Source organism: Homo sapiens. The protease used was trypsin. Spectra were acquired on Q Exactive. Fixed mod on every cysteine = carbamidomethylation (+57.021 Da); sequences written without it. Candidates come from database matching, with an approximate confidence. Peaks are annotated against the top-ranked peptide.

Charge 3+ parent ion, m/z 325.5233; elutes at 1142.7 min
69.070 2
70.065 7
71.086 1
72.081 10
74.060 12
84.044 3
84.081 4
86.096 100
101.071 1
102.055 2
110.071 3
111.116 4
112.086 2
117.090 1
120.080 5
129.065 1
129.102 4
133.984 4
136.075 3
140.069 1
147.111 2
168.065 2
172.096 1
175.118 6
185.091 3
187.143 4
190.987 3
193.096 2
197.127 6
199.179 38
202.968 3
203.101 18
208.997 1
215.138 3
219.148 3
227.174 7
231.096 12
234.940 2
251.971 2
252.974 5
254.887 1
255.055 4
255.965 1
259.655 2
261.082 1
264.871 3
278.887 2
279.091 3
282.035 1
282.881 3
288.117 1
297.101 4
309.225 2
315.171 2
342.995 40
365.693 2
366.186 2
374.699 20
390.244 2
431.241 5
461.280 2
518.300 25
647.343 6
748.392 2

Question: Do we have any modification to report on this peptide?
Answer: None.

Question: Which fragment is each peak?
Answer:
175.118,y1
390.244,y3
461.280,y4
518.300,y5
259.655,y5²⁺
647.343,y6
748.392,y7
374.699,y7²⁺
431.241,y8²⁺
227.174,b2
315.171,y6-H2O²⁺
365.693,y7-H2O²⁺
366.186,y7-NH3²⁺
199.179,a2
101.071,internal-GA-CO
129.065,internal-GA
187.143,internal-IT-CO
197.127,internal-IT-H2O
203.101,internal-TE-CO
215.138,internal-IT
231.096,internal-TE
288.117,internal-TEG
74.060,immonium T
84.044,immonium E-H2O
84.081,immonium K-NH3
86.096,immonium L/I
102.055,immonium E
112.086,immonium R-NH3

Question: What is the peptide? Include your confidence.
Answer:
#1 LITEGASKR	confident, 99%

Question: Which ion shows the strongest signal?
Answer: The identity of the m/z 86.096 peak is immonium L/I: the immonium ion of leucine or isoleucine.

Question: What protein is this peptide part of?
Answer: Isocitrate dehydrogenase [NAD] subunit alpha, mitochondrial (IDH3A, P50213), residues 170 to 178.

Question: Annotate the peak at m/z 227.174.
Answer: The ion observed at m/z 227.174 is b2. It represents the first 2 residues (LI), charge 1+.

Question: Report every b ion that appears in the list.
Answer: b2.